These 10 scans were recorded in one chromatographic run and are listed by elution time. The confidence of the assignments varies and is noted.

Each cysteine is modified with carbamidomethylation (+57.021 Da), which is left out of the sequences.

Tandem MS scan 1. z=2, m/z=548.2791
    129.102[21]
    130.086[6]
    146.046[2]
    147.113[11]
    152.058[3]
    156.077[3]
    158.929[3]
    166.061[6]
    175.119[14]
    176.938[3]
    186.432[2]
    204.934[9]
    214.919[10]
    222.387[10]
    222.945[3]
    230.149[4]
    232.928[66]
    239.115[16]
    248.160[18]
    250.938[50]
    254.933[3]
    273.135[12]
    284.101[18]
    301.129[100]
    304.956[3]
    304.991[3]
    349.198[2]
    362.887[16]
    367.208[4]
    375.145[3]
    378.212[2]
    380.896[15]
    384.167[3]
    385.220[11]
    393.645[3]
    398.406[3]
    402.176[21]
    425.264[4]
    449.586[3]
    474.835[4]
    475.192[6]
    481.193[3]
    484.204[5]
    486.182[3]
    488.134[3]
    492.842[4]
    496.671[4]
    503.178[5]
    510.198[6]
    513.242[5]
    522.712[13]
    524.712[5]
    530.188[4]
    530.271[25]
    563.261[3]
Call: KTHSQETHK (very low, 30%)
Peak annotations: y1-H2O = 129.102; y1 = 147.113; y3 = 385.220; y1-NH3 = 130.086; b3 = 367.208; b2 = 230.149; b3-H2O = 349.198

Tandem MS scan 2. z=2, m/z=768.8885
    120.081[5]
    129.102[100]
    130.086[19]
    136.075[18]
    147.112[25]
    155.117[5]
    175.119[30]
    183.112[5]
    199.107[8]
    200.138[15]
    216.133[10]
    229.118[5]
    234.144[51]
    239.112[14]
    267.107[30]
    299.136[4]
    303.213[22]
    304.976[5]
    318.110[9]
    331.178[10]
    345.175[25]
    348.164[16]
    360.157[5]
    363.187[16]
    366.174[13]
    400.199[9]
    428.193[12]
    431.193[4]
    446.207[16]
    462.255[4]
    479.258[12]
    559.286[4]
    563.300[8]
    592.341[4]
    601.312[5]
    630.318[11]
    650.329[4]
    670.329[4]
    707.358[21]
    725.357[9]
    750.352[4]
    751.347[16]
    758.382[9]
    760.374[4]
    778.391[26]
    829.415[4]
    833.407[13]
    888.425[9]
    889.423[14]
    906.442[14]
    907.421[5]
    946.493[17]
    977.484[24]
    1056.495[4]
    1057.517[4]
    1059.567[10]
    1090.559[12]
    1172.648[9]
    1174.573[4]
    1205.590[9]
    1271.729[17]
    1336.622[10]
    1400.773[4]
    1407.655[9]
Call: not identified
Several fragments fit a peptide of similar m/z: HEVLLISAEQDKR (2+, m/z 769.42): y1 = 175.119; b2 = 267.107; y2 = 303.213; b3 = 366.174; b4 = 479.258; b5 = 592.341; y7 = 833.407; y8 = 946.493; y11 = 1271.729; y12 = 1400.773

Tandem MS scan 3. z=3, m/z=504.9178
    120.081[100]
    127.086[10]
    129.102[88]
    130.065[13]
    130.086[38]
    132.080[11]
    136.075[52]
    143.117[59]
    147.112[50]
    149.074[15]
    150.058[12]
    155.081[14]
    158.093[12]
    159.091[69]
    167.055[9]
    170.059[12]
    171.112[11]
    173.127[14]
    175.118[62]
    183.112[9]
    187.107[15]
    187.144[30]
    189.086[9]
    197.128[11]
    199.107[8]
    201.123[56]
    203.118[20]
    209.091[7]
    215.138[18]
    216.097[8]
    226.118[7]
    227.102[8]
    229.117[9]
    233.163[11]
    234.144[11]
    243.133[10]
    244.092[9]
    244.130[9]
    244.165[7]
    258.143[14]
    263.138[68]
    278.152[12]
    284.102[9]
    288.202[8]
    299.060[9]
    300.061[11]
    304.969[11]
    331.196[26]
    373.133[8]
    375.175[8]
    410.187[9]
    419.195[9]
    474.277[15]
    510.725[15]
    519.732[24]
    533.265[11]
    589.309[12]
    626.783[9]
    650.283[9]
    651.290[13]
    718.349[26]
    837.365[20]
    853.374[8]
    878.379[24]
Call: no peptide assigned

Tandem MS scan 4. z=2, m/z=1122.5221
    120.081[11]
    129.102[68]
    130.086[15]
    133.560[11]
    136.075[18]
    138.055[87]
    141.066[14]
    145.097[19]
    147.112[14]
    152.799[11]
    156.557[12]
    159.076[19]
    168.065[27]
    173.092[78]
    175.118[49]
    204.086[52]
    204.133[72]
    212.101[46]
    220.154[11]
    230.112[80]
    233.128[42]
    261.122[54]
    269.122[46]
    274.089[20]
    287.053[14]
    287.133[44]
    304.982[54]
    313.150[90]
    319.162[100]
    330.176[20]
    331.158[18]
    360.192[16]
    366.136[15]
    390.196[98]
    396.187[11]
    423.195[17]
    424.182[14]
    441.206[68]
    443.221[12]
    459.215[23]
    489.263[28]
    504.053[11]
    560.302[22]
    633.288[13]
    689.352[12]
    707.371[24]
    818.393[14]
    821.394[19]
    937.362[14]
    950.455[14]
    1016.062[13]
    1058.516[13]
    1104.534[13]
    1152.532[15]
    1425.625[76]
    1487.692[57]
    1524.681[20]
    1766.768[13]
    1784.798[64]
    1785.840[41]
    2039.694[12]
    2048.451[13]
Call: no peptide assigned

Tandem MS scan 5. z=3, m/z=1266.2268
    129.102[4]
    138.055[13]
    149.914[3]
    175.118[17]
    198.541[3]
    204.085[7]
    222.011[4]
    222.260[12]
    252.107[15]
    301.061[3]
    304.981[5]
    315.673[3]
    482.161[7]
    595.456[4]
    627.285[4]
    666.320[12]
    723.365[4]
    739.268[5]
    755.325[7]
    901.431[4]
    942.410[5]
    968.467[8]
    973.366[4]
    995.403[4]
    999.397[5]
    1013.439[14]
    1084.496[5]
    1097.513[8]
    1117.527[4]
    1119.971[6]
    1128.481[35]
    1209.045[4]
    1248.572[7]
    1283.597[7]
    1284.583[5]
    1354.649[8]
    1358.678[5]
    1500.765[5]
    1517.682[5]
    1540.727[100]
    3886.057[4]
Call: unknown

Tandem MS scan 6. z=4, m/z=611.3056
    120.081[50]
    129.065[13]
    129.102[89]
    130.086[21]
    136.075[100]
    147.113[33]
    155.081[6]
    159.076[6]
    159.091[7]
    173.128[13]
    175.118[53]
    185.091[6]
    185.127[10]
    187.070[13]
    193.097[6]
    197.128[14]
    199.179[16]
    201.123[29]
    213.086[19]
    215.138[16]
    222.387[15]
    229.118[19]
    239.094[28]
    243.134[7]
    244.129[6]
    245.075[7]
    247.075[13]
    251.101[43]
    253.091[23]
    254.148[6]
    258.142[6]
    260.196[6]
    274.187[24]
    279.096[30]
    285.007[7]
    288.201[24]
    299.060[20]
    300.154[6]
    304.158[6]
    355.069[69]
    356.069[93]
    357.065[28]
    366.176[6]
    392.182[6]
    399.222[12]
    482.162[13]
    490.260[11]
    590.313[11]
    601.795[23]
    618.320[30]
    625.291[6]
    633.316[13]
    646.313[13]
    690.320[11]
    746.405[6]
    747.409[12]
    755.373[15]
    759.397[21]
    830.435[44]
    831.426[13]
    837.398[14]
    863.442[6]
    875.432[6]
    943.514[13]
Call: no confident match

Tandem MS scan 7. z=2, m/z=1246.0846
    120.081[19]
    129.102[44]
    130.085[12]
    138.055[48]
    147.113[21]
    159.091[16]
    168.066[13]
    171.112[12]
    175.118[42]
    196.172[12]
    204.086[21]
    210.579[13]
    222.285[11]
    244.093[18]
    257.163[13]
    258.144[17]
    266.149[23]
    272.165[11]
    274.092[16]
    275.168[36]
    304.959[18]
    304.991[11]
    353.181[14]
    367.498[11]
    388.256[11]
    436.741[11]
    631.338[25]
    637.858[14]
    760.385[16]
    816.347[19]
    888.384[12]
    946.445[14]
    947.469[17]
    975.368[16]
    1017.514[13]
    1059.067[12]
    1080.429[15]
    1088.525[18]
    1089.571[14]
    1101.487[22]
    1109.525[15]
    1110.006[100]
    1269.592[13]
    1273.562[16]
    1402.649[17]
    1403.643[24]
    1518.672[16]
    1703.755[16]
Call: none found

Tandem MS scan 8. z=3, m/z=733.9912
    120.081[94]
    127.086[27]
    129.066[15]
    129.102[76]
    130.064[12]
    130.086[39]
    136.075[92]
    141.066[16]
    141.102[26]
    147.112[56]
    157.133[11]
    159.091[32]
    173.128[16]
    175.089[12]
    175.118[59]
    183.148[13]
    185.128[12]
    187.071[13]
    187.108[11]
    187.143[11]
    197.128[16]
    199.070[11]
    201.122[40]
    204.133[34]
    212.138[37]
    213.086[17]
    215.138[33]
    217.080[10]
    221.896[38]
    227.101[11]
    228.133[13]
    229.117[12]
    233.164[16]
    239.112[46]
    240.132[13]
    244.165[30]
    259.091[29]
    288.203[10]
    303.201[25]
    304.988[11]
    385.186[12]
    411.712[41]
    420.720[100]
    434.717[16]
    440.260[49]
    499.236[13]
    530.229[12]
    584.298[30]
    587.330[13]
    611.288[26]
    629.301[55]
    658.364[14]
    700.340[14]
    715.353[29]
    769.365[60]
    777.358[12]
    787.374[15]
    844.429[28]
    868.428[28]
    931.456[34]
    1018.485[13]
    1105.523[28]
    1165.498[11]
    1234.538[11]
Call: no peptide assigned

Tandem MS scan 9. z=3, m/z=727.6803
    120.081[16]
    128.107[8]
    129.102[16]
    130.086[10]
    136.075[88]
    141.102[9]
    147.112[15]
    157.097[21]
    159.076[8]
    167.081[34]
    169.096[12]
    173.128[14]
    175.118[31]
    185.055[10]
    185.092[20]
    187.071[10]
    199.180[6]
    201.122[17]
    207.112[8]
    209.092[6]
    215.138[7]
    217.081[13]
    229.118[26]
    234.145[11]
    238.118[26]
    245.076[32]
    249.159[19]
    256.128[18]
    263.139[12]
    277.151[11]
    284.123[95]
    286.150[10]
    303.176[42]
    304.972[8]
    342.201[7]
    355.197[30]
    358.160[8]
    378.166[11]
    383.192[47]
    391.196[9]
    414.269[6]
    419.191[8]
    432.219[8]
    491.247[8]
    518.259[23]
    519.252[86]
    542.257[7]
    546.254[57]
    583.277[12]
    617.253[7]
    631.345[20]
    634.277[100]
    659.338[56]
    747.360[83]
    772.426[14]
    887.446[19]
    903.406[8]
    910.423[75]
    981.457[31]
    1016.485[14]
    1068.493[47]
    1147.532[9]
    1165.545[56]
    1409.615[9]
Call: no peptide assigned

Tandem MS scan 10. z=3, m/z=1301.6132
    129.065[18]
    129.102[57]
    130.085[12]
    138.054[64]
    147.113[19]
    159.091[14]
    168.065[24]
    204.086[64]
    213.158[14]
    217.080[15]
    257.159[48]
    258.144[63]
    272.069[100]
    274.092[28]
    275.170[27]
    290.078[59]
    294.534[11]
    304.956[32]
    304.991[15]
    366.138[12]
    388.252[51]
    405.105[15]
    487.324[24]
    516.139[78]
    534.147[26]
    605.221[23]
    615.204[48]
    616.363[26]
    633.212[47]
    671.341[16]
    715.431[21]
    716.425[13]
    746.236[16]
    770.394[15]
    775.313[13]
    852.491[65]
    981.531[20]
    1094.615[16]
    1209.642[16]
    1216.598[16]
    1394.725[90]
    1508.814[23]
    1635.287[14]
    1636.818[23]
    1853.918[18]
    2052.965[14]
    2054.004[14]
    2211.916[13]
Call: not identified

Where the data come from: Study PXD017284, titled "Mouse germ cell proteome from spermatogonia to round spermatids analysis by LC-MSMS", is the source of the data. The analysed material came from Mus musculus. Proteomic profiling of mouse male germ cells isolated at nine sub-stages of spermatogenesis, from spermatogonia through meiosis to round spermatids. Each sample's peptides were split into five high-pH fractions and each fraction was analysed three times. Conditions of this sample: material: male germ cells; fraction: fraction 1. For digestion, trypsin was used. Run on Q Exactive HF, fragmented with HCD.